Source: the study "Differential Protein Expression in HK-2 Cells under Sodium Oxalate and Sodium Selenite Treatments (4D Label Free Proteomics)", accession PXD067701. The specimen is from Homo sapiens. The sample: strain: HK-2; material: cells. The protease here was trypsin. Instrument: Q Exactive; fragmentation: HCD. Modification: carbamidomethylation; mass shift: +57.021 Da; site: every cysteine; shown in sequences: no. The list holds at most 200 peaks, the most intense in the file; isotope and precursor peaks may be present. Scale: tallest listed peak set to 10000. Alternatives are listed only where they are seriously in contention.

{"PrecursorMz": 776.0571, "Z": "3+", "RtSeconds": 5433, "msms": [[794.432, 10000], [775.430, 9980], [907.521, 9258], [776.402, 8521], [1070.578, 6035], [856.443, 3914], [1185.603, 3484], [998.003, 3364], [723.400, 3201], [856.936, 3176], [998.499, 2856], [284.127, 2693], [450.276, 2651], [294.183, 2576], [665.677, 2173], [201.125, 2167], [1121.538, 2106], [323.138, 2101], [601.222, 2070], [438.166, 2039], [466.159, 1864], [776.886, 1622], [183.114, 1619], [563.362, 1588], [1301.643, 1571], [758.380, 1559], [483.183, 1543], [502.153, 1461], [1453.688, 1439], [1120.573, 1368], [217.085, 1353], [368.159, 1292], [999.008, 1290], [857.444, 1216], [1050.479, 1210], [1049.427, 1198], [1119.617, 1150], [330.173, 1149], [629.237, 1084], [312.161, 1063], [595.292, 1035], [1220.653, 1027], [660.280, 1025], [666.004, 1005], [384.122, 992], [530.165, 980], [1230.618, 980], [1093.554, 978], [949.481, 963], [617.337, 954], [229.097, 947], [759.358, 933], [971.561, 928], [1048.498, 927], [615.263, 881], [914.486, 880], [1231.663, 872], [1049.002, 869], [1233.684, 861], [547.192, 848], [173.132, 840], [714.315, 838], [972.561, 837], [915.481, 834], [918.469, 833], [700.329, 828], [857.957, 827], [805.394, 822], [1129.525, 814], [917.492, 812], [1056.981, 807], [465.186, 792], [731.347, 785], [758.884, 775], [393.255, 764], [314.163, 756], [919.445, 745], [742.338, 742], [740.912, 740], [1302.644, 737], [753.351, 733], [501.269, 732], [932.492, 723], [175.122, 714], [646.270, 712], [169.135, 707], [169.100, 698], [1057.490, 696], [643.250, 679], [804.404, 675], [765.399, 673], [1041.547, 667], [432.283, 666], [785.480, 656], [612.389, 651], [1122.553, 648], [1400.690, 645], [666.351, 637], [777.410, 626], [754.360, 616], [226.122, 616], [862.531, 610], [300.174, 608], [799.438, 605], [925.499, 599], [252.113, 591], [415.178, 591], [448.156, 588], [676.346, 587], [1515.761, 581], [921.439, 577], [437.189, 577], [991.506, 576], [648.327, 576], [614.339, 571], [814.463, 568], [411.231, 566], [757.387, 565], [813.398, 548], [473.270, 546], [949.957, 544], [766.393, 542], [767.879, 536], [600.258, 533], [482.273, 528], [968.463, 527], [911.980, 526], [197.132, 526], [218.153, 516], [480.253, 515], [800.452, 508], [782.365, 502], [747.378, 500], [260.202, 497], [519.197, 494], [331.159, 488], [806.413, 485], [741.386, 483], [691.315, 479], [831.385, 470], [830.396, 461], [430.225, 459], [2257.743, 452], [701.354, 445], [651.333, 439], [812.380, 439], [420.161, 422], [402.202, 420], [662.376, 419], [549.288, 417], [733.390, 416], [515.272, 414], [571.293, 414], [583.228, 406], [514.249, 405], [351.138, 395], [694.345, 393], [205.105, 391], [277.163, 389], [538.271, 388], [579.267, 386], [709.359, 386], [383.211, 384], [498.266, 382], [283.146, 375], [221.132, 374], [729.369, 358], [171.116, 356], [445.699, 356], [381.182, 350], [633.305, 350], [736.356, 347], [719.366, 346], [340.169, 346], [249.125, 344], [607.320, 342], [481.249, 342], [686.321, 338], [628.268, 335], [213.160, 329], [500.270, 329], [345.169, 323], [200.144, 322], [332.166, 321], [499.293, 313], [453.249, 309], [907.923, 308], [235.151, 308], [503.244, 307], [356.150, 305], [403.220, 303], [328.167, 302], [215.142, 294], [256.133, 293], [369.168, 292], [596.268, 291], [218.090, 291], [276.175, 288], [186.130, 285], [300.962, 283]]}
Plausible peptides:
#1 VTMPGEPVDVACGVDHMVTLAK, confident, 99%
Modifications: only the fixed ones
Formula: C99H164N26O32S3
Error: +14.1 ppm
Bonds covered: 13 of 21
From protein: RCC1-like G exchanging factor-like protein (RCC1L, Q96I51)
Neutral mass: 2325.149 Da
Order taken from the database: V1-T2, G5-E6, P7-V8, G13-V14, H16-V18, T19-L20, A21-K22
Annotation:
1070.578 → y10
856.443 → y16++
998.003 → y19++
998.499 → y19++ isotope
201.125 → b2
183.114 → b2-H2O
1301.643 → y12
758.380 → y14++
999.008 → y19++ 2nd isotope
1230.618 → y11
949.481 → y18++
914.486 → y8
173.132 → a2
758.884 → y14++ isotope
1302.644 → y12 isotope
432.283 → y4
1400.690 → y13
799.438 → y7
1515.761 → y14
218.153 → y2
651.333 → y12++
498.266 → y9-H2O++